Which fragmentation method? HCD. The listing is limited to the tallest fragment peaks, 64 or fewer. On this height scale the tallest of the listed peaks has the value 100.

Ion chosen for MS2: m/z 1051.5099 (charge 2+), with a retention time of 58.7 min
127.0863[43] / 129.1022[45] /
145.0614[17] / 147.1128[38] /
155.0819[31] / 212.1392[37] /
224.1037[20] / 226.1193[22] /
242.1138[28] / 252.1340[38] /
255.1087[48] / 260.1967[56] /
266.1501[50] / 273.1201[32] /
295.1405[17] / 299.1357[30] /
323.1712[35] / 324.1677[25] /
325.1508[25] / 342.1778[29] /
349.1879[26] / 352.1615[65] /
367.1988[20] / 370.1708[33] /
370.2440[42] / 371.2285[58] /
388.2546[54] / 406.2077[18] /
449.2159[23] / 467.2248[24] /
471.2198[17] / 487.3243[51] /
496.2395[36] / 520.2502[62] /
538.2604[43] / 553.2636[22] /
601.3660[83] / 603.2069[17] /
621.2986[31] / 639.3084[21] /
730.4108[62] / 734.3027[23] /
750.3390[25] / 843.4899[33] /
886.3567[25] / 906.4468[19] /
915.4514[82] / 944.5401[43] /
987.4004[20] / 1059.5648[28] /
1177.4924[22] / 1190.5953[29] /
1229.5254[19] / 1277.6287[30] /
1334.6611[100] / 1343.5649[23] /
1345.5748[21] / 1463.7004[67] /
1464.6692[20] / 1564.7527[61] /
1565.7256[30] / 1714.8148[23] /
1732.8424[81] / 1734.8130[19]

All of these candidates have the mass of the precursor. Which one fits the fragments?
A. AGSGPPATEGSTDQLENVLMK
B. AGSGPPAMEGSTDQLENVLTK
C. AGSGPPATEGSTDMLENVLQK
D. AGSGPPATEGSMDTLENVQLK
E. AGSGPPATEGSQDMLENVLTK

Pick D, AGSGPPATEGSMDTLENVQLK.

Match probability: 0.99
Annotation: 1334.6611 y12, 601.3660 y5, 915.4514 y17(2+), 1732.8424 y16, 1463.7004 y13, 352.1615 b5-H2O, 520.2502 b7-H2O, 730.4108 y6, 1564.7527 y14, 371.2285 y3-NH3, 260.1967 y2, 388.2546 y3, 487.3243 y4, 266.1501 int. PPA, 255.1087 b4-H2O, 129.1022 y1-H2O, 538.2604 b7, 944.5401 y8, 127.0863 int. GP-CO, 370.2440 y3-H2O, 147.1128 y1, 252.1340 int. GPP, 496.2395 int. PPATE, 323.1712 int. GPPA, 843.4899 y7, 370.1708 b5, 273.1201 b4, 155.0819 int. GP, 621.2986 b8-H2O, 299.1357 int. GSGP, 1277.6287 y11, 342.1778 a5, 242.1138 int. SGP, 1059.5648 y9, 750.3390 b9-H2O, 467.2248 b6, 1714.8148 y16-H2O, 449.2159 b6-H2O, 553.2636 int. PPATEG, 639.3084 b8, 367.1988 int. PPAT, 224.1037 int. SGP-H2O, 906.4468 y17-H2O(2+), 471.2198 int. ENVQ, 145.0614 int. GS